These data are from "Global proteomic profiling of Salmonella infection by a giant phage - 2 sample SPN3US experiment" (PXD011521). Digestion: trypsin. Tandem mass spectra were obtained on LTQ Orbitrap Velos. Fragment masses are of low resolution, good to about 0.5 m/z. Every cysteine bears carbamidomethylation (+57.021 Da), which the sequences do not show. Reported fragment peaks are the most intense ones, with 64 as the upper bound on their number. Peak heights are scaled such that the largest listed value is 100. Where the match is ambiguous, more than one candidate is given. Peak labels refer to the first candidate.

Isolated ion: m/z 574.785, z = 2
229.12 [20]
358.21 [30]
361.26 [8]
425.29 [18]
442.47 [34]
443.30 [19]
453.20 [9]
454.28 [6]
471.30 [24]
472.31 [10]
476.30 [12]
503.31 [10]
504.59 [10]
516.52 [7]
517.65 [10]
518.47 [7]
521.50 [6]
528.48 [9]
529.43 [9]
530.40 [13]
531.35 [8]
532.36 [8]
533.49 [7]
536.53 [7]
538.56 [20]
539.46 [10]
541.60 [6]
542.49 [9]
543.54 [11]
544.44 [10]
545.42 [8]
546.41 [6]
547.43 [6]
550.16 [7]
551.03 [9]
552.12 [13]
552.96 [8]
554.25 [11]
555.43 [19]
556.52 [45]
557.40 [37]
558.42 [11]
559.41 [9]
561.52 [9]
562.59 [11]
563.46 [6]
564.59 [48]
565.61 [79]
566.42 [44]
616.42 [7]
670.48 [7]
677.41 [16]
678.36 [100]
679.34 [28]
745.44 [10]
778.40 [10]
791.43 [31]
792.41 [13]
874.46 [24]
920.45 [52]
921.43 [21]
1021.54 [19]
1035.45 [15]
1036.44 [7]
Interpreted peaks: y3 +VDK = 361.26, y4 +D = 476.30, y6 +TT = 678.36, y7 +I = 791.43, y8 +E = 920.45, y9 +D = 1035.45, b2 +ID = 229.12, b3 +E = 358.21, b4 +I = 471.30, b4-18 = 453.20, b5-18 = 554.25, precursor-18^2 = 565.61, b4+i = 472.31, y6+i = 679.34, y7+i = 792.41, y8+i = 921.43, y9+i = 1036.44
Possible sequences:
- IDEITTDVDK [almost certain]
Modifications: none; Formula: C48H81N11O21; Share of listed intensity explained: 42%; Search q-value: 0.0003; Observed mass: 1147.555 Da; Stretches of unproven order: V8-K10